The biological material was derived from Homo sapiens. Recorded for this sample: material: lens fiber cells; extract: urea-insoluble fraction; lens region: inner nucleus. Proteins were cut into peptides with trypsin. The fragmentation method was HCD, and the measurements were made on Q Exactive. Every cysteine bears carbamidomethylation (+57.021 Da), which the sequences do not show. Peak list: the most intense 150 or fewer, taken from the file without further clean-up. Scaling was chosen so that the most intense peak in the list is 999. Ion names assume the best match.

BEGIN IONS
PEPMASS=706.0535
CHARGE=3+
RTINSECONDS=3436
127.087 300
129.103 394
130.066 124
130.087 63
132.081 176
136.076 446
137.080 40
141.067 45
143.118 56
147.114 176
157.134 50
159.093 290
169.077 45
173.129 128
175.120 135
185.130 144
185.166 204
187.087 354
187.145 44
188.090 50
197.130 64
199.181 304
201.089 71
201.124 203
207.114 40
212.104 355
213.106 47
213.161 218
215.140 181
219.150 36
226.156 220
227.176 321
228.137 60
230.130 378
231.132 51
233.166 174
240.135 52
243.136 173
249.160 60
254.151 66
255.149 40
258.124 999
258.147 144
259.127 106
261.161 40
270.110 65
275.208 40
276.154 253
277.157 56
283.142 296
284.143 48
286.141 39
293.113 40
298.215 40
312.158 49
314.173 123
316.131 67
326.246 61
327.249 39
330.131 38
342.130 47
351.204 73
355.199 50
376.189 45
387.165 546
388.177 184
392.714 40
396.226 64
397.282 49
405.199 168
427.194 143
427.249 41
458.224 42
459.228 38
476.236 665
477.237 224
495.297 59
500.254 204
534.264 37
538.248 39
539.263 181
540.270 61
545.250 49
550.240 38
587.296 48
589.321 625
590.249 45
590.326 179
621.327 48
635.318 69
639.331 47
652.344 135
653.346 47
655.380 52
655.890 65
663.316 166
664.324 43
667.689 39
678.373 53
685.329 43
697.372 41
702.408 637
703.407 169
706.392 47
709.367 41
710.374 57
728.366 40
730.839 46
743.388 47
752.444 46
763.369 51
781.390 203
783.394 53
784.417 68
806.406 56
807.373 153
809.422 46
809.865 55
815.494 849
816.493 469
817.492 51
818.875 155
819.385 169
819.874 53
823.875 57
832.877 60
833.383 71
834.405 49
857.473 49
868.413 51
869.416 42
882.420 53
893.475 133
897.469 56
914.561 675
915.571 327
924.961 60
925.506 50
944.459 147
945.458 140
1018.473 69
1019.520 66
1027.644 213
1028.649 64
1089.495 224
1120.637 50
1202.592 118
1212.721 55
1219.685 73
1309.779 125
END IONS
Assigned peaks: 147.114 y1, 276.154 y2, 405.199 y3, 476.236 y4, 589.321 y5, 702.408 y6, 815.494 y7, 914.561 y8, 1027.644 y9, 1212.721 y11, 1309.779 y12, 258.124 b2, 387.165 b3, 500.254 b4, 663.316 b5, 807.373 b7, 1018.473 b9, 1089.495 b10, 1202.592 b11, 129.103 y1-H2O, 130.087 y1-NH3, 258.147 y2-H2O, 130.066 y2-NH3^2, 388.177 y3-NH3, 458.224 y4-H2O, 230.130 a2, 635.318 a5, 157.134 internal AL-CO, 185.130 internal AL, 185.166 internal LV-CO, 199.181 internal LL-CO, 201.089 internal AQ[Deamidated], 212.104 internal PN, 213.161 internal LV, 215.140 internal EL-CO, 227.176 internal LL, 243.136 internal EL, 249.160 internal LY-CO, 277.157 internal LY, 283.142 internal PNA, 298.215 internal LIA, 314.173 internal IAQ[Deamidated], 316.131 internal WE, 326.246 internal LVL, 330.131 internal AQ[Deamidated]E, 396.226 internal PNAL, 397.282 internal ALVL, 495.297 internal PNALV, 136.076 imm(Y), 159.093 imm(W), 137.080 imm(Y) 13C, 213.106 internal PN 13C, 231.132 a2 13C, 259.127 b2 13C, 284.143 internal PNA 13C, 477.237 y4 13C, 590.326 y5 13C, 664.324 b5 13C, 703.407 y6 13C, 816.493 y7 13C, 817.492 y7 13C2, 915.571 y8 13C, 1028.649 y9 13C
Rank 1: AWELYGSPNALVLLIAQ[Deamidated]EK
Assignment confidence: 99%
Could also be: n/a
Modifications: deamidation on Q17; Molecular formula: C99H154N22O29; Mass error: +6.4 ppm; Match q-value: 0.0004; Protein match: Glutathione synthetase (GSS, P48637); Location: 195-213; Neutral mass: 2115.139 Da; Residues the ladder does not order: A1-W2, G6-S7